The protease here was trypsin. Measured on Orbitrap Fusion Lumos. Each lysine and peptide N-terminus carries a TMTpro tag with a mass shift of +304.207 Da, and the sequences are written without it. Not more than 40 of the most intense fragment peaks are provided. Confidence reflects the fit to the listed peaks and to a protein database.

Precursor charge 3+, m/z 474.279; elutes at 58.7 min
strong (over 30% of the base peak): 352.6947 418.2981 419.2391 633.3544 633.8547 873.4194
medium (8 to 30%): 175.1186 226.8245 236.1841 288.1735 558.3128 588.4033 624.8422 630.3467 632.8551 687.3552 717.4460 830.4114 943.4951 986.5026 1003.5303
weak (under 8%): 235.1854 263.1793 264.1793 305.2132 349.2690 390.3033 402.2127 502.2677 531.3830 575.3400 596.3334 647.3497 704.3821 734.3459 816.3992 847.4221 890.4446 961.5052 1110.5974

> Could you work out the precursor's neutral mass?
The calculation (m/z − 1.00728) × 3 returns 1419.815 Da.

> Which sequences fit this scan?
LLGEERPFR
Conf.: 0.99
Competing matches: -

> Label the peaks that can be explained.
y1 = 175.1186; y3 = 419.2391; y4 = 575.3400; y4^2 = 288.1735; y5 = 704.3821; y5^2 = 352.6947; y7 = 890.4446; y8 = 1003.5303; y8^2 = 502.2677; b1 = 418.2981; b2 = 531.3830; b3 = 588.4033; b4 = 717.4460; y3-17 = 402.2127; y4-17 = 558.3128; y5-17 = 687.3552; y6-17 = 816.3992; y7-17 = 873.4194; y8-17 = 986.5026; a1 = 390.3033; tag ion = 305.2132

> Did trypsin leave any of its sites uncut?
There are none.